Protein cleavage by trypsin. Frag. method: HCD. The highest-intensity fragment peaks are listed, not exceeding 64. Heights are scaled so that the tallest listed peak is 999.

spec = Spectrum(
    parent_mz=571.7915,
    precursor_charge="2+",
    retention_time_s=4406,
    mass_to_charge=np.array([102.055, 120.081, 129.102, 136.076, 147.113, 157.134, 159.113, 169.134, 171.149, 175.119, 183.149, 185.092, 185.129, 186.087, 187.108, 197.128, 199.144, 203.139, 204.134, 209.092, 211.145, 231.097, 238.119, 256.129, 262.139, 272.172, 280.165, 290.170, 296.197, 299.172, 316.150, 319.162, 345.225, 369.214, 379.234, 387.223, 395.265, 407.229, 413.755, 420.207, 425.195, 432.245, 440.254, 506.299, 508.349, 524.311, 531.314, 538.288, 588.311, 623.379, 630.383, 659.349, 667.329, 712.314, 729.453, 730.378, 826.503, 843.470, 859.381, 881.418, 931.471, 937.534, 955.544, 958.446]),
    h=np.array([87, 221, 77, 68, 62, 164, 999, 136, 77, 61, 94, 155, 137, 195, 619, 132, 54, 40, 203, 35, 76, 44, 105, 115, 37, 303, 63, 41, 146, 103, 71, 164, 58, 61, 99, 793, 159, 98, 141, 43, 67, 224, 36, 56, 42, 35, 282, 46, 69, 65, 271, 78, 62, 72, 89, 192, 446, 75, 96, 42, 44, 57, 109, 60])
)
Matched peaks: imm. E at 102.055, imm. F at 120.081, y1-H2O at 129.102, imm. Y at 136.076, y1 at 147.113, a2 at 157.134, b2 at 185.129, y2-NH3 at 187.108, y2 at 204.134, y3 at 319.162, y4 at 420.207, y6 at 712.314, y7 at 859.381, y8 at 958.446
Peptide call: AIVFYETDGK 99%
Modifications: none; Formula: C53H79N11O17; Share of listed intensity explained: 23%; Bond coverage: 7 of 9; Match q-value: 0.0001; Order not fixed by the main ion series: A1-I2, Y5-E6